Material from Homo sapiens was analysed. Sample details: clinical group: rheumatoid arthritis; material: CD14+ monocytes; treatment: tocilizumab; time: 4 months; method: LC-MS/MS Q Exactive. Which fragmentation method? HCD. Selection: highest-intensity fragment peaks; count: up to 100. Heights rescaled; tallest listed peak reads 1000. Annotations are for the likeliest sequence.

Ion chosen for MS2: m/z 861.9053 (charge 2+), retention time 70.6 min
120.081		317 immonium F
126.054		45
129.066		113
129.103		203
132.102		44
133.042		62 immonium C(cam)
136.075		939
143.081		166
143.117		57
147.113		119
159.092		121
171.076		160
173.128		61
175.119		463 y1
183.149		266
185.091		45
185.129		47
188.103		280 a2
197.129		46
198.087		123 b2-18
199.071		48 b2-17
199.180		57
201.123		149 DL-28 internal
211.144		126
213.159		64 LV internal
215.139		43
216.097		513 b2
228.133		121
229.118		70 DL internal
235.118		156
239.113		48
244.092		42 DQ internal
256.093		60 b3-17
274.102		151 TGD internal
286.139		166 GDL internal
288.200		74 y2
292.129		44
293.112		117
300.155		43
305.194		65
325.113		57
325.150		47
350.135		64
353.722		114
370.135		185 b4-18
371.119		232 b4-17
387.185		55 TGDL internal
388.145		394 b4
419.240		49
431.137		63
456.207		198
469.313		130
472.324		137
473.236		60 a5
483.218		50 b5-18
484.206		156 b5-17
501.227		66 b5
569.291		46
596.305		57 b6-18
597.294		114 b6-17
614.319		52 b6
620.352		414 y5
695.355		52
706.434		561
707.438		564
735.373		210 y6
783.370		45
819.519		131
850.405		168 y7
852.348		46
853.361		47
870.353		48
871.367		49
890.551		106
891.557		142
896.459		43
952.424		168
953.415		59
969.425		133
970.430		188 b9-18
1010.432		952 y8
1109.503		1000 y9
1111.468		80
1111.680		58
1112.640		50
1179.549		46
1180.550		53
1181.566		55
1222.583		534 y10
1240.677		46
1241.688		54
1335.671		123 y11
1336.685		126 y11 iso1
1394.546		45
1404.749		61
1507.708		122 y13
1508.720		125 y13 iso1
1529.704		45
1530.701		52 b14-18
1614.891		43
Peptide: NTGDLLVC[Carbamidomethyl]DDQGFLR
ID confidence: 0.99
Mods: carbamidomethylation on C8 | Formula: C72H115N21O26S | Mass error: -4.8 ppm | Matched intensity: 53% | From protein: Long-chain fatty acid transport protein 3 (SLC27A3, Q5K4L6) | Species: Homo sapiens | Order taken from the database: N1-T2, G3-D4, Q11-F13
Looks chimeric with: DSGDGVTHTVPIYEGYALPHAILR (3+, m/z 861.10): y4 472.324, y6 706.434, y7 819.519, b9 870.353, y8 890.551, b10 969.425